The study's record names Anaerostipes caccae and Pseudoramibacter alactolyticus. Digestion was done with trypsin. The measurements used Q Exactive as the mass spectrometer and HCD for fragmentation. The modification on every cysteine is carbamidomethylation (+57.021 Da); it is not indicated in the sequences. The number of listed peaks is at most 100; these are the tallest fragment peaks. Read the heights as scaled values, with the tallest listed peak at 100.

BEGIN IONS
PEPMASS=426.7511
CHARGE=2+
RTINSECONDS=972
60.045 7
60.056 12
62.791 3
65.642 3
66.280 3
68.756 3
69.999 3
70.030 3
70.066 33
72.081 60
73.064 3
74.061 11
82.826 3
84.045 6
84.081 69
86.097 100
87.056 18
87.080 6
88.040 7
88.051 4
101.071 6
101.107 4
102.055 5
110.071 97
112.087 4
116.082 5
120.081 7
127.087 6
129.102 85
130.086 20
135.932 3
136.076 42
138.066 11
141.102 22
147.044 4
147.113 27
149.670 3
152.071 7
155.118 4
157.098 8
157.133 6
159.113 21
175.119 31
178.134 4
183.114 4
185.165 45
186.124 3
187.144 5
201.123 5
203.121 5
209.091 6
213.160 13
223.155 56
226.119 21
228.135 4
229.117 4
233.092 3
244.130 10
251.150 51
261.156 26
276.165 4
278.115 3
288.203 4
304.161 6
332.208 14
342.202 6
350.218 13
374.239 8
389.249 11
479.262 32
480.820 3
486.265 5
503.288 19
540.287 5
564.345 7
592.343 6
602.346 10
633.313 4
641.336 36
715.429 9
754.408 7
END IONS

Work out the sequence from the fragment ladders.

The precursor ion (m/z 426.7511, charge 2+) has a neutral mass of 851.488 Da.

y ions in order from the C-terminus, measured from water plus a proton (19.018):
y1 147.113: +128.095 = K
y2 261.156: +114.043 = N
y3 374.239: +113.083 = L/I
y4 503.288: +129.049 = E
y5 602.346: +99.058 = V
y6 715.429: +113.083 = L/I
Taking the last y ion from MH+ leaves 137.07 = H

b ladder (N-terminus first), start = proton (1.007):
b2 251.150: +250.143 = a gap that may be H + L/I (this step gives no order)
b3 350.218: +99.068 = V
b4 479.262: +129.044 = E
b5 592.343: +113.081 = L/I
What remains between the final b ion and the whole peptide (MH+, less water)? 242.14 = a gap that may be E + L/I, or K + N (this step gives no order)

The matched peptide is HLVEINK, calculated mass 851.487 Da. Caveat: nothing in these steps tells L from I.

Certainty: 99%
Assigned peaks:
  72.08 immonium V
  84.05 immonium E-H2O
  84.08 immonium K-NH3
  86.10 immonium L/I
  87.06 immonium N
  101.11 immonium K
  102.06 immonium E
  110.07 immonium H
  129.10 y1-H2O
  130.09 y1-NH3
  147.11 y1
  185.17 internal LV-CO
  201.12 internal VE-CO
  213.16 internal LV
  223.16 a2
  228.14 internal IN
  229.12 internal VE
  244.13 y2-NH3
  251.15 b2
  261.16 y2
  332.21 b3-H2O
  342.20 internal LVE
  350.22 b3
  374.24 y3
  479.26 b4
  503.29 y4
  592.34 b5
  602.35 y5
  715.43 y6